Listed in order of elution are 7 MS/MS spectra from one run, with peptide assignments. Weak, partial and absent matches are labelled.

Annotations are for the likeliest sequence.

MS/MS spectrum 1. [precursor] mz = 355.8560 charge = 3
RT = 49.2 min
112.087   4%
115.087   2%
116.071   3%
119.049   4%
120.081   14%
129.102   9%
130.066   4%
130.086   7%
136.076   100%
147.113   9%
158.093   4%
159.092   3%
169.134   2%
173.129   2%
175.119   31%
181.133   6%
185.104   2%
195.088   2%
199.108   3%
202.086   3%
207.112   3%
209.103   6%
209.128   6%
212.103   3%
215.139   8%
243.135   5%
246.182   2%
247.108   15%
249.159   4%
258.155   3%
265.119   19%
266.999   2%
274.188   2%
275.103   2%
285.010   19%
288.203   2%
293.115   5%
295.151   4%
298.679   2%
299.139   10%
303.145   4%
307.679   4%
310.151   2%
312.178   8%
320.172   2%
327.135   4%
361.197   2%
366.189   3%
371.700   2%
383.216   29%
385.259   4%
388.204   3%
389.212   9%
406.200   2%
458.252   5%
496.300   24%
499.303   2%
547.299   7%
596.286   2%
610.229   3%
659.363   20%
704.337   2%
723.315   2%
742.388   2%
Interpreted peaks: 175.12 is y(1) +R, 312.18 is y(2) +H, 383.22 is y(3) +A, 496.30 is y(4) +I, 659.36 is y(5) +Y, 243.14 is b(2) +IE, 406.20 is b(3) +Y, 158.09 is y(1)-NH3, 295.15 is y(2)-NH3, 366.19 is y(3)-NH3, 215.14 is a(2), 209.10 is internal-AH, 265.12 is internal-EY-CO, 275.10 is internal-EY-H2O, 293.12 is internal-EY, 299.14 is internal-YY-CO, 327.14 is internal-YY, 112.09 is Imm-R-NH3, 136.08 is Imm-Y
Best hit: IEYYIAHR as its M+1 isotope (prob. 99%)
Formula: C50H73N13O13; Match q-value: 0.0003; Observed mass: 1064.546 Da (M+1 peak)

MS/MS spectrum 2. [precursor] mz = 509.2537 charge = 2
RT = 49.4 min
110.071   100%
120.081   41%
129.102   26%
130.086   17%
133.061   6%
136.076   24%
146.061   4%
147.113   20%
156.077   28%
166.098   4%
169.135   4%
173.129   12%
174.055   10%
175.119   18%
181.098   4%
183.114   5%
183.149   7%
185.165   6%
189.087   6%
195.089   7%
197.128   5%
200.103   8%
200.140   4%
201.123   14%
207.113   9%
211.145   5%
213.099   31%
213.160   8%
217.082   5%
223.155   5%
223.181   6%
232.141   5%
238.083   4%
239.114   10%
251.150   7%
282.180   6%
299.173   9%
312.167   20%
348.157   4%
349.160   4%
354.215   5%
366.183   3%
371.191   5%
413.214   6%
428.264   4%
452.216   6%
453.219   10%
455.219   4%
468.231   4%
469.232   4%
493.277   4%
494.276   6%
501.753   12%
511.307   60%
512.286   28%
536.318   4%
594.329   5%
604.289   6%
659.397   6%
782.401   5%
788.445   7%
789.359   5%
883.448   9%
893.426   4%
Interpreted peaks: no assignments
Best hit: none found
Observed mass: 1016.493 Da

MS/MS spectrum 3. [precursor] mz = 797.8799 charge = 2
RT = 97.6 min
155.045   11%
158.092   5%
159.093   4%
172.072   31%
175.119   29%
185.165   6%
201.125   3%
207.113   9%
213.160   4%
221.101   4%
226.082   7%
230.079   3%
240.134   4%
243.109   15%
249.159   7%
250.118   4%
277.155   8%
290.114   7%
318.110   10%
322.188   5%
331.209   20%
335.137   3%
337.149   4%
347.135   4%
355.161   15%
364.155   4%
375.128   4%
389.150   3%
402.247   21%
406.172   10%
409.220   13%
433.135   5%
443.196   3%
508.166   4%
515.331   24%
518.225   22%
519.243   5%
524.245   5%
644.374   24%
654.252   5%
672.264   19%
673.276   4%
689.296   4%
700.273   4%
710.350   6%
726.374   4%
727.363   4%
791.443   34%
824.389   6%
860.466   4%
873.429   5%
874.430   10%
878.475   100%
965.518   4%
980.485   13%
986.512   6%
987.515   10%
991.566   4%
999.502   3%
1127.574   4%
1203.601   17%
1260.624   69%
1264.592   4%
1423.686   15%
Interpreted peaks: 175.12 is y(1) +R, 331.21 is y(3) +GV, 402.25 is y(4) +A, 515.33 is y(5) +L, 644.37 is y(6) +E, 791.44 is y(7) +F, 878.48 is y(8) +S, 991.57 is y(9) +I, 1203.60 is y(11) +D[Dehydrated]D, 1260.62 is y(12) +G, 1423.69 is y(13) +Y, 172.07 is b(2) +GN, 335.14 is b(3) +Y, 158.09 is y(1)-NH3, 860.47 is y(8)-H2O, 155.05 is b(2)-NH3, 318.11 is b(3)-NH3, 375.13 is b(4)-NH3, 201.13 is internal-IS, 433.14 is internal-YGD[Dehydrated]D
Best hit: GNYGD[Dehydrated]DISFELAGVR (prob. 45%); alternatively GNYGDD[Dehydrated]ISFELAGVR (prob. 45%)
The fragments leave the site open.
Observed mass: 1593.745 Da

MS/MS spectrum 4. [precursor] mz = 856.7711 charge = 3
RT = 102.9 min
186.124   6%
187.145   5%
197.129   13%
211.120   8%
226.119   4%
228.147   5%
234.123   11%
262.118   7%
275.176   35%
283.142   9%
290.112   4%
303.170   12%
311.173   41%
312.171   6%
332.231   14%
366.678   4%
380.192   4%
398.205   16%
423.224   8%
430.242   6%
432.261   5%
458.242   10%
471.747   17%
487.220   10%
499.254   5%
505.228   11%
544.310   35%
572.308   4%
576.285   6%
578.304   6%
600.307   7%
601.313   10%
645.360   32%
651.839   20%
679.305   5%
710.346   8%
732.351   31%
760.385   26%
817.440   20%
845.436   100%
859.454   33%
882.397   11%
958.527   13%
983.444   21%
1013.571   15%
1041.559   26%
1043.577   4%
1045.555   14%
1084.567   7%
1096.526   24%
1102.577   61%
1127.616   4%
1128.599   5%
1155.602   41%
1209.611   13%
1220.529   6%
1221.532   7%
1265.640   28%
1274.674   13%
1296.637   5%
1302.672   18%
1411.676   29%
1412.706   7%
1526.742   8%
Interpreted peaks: 332.23 is y(3) +GKK, 544.31 is y(5) +PD, 645.36 is y(6) +T, 760.39 is y(7) +D, 859.45 is y(8) +V, 958.53 is y(9) +V, 1045.56 is y(10) +S, 1102.58 is y(11) +G, 1265.64 is y(12) +Y, 1412.71 is y(13) +F, 1526.74 is y(14) +N, 228.15 is b(2) +AR, 601.31 is b(5) +PEF, 732.35 is b(6) +M, 366.68 is b(6)++, 845.44 is b(7) +L, 423.22 is b(7)++, 471.75 is b(8)++ +P, 1041.56 is b(9) +V, 1155.60 is b(10) +N, 578.30 is b(10)++, 1302.67 is b(11) +F, 651.84 is b(11)++, 1084.57 is y(11)-H2O, 211.12 is b(2)-NH3, 817.44 is a(7), 1274.67 is a(11), 186.12 is internal-GK, 197.13 is internal-PV, 234.12 is internal-NF-CO, 262.12 is internal-NF, 311.17 is internal-PVN, 398.21 is internal-PDGK, 458.24 is internal-PVNF
Best hit: ARPEFMLPVNFYGSVVDTPDGKK as its M+1 isotope (prob. 99%)
Formula: C117H179N29O34S; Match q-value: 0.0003; Observed mass: 2567.291 Da (M+1 peak)

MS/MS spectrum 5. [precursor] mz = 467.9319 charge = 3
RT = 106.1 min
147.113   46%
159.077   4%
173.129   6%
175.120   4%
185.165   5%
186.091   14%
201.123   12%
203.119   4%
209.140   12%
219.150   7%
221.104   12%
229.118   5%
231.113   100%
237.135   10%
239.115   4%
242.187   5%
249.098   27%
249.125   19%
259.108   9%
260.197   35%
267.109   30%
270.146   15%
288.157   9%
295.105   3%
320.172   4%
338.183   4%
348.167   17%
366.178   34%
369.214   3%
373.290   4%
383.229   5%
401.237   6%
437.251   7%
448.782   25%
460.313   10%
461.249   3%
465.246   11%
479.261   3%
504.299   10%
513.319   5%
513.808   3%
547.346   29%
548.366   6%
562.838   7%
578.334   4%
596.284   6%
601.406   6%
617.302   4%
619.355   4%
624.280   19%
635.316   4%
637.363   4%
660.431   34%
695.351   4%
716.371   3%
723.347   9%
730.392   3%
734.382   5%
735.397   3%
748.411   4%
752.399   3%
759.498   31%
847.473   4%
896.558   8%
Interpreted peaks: 147.11 is y(1) +K, 260.20 is y(2) +L, 460.31 is y(4) +SI, 547.35 is y(5) +S, 660.43 is y(6) +L, 759.50 is y(7) +V, 896.56 is y(8) +H, 448.78 is y(8)++, 562.84 is y(10)++ +VE, 242.19 is y(2)-H2O, 504.30 is y(9)-H2O++, 259.11 is b(2)-H2O, 624.28 is b(5)-H2O, 723.35 is b(6)-H2O, 249.13 is a(2), 270.15 is internal-LSS-H2O, 288.16 is internal-LSS, 348.17 is internal-VEH-H2O, 366.18 is internal-VEH, 401.24 is internal-LSSI, 437.25 is internal-HVLS, 465.25 is internal-VEHV, 479.26 is internal-EHVL
Best hit: EFVEHVLSSILK as its M+1 isotope (prob. 99%)
Formula: C65H105N15O19; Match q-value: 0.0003; Observed mass: 1400.774 Da (M+1 peak)

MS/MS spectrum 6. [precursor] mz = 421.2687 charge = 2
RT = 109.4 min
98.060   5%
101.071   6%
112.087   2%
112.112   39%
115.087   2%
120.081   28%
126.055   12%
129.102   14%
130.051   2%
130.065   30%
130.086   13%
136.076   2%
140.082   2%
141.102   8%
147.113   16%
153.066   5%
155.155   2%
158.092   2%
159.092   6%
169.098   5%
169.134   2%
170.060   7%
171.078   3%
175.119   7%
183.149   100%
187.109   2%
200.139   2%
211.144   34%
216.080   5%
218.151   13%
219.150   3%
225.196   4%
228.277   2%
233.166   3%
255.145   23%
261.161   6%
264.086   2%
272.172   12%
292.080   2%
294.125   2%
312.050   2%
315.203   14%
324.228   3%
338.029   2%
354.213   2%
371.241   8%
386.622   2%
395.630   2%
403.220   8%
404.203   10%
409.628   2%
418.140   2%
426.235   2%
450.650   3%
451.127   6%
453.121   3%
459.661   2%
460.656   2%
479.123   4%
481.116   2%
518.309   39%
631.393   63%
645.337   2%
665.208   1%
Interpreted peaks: 175.12 is y(1) +R, 272.17 is y(2) +P, 371.24 is y(3) +V, 518.31 is y(4) +F, 631.39 is y(5) +L, 98.06 is b(1) +[Delta:H(2)C(2)]-A, 211.14 is b(2) +L, 324.23 is b(3) +L, 158.09 is y(1)-NH3, 255.15 is y(2)-NH3, 354.21 is y(3)-NH3, 183.15 is a(2), 233.17 is internal-LF-CO, 261.16 is internal-LF, 112.09 is Imm-R-NH3, 120.08 is Imm-F
Best hit: [Delta:H(2)C(2)]-ALLFVPR (prob. 85%)
Precursor mass error: +0.8 ppm; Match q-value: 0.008; Observed mass: 840.523 Da

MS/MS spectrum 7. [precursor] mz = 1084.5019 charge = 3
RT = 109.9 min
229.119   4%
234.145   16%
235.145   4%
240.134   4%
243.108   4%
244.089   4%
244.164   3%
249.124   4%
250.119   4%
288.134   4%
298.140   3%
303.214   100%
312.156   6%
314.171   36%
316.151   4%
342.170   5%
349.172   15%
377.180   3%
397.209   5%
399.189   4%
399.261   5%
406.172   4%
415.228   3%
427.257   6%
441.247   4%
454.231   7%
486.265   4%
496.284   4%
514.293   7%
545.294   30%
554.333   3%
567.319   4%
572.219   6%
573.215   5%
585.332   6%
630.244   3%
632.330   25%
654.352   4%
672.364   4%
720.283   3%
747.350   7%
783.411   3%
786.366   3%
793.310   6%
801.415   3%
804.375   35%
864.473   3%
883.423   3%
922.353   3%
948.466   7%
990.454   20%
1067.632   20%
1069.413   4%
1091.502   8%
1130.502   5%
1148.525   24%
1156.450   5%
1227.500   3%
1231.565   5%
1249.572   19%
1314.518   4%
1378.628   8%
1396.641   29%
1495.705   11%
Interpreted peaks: no assignments
Best hit: unassigned
Observed mass: 3250.484 Da

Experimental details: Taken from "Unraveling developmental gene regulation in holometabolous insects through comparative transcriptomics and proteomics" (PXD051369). organism=Bombyx mori. Sample details: material: whole animal; time: egg, freshly laid (white); stage: egg. Proteins were digested with trypsin. The mass spectrometer used was Orbitrap Exploris 480, with HCD as the fragmentation method.